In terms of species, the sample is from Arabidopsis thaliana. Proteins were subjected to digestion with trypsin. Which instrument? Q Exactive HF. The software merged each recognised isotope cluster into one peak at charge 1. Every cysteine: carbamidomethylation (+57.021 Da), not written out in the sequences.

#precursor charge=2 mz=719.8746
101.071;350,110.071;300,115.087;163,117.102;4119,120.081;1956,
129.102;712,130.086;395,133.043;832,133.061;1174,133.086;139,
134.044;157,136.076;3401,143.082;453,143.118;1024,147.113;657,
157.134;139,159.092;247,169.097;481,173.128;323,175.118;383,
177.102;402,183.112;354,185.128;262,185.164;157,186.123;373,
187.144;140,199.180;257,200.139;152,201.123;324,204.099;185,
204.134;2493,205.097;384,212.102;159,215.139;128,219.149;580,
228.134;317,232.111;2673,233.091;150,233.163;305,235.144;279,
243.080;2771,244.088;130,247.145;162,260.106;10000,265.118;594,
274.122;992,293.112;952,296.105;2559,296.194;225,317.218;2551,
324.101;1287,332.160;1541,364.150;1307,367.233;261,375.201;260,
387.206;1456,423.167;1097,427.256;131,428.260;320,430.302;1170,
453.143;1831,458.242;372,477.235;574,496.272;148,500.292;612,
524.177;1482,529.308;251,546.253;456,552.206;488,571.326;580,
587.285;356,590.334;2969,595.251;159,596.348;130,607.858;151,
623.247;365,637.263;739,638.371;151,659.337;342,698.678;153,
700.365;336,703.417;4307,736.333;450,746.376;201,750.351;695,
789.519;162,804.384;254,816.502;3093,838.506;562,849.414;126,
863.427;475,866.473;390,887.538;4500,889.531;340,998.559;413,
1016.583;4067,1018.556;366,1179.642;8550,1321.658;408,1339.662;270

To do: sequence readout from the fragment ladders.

The precursor at m/z 719.8746, charge 2+, has a neutral mass of 1437.735 Da.

The y series goes from the C-terminus, and its starting value is water plus a proton (19.018):
y1 147.113: +128.095 = K
y2 204.134: +57.021 = G
y3 317.218: +113.084 = L/I
y4 430.302: +113.084 = L/I
y5 590.334: +160.032 = C(+57.02)
y6 703.417: +113.083 = L/I
y7 816.502: +113.085 = L/I
y8 887.538: +71.036 = A
y9 1016.583: +129.045 = E
y10 1179.642: +163.059 = Y
y11 1339.662: +160.020 = C(+57.02)
The last y ion falls 99.08 short of MH+, which corresponds to V

The b ions, taken from the N-terminus, build up from a proton (1.007):
b2 260.106: +259.099 = a gap that could be C(+57.02) + V, or M + Q
b3 423.167: +163.061 = Y
b4 552.206: +129.039 = E
b5 623.247: +71.041 = A
b6 736.333: +113.086 = L/I
b7 849.414: +113.081 = L/I

Peptide match VCYEAILCILGK; calc. mass 1437.736 Da. These steps cannot tell L from I.

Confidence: 0.99
Fragment assignments: 260.106 b_2; 1179.642 y_10; 887.538 y_8; 703.417 y_6; 1016.583 y_9; 136.076 immonium Y; 816.502 y_7; 590.334 y_5; 232.111 a_2; 296.105 internal CY-CO; 317.218 y_3; 204.134 y_2; 453.143 internal CYE; 524.177 internal CYEA; 387.206 internal ILC; 364.150 internal YEA; 324.101 internal CY; 430.302 y_4; 423.167 b_3; 274.122 internal LC; 293.112 internal YE; 133.043 immonium C(cam); 129.102 y_1-H2O; 147.113 y_1; 500.292 internal ILCI; 265.118 internal YE-CO; 477.235 internal YEAI; 552.206 b_4; 736.333 b_6; 998.559 y_9-H2O; 1321.658 y_11-H2O; 130.086 y_1-NH3; 186.123 y_2-H2O; 458.242 internal AILC; 623.247 b_5; 1339.662 y_11; 185.128 internal AI; 595.251 a_5; 157.134 internal AI-CO; 427.256 internal EAIL; 849.414 b_7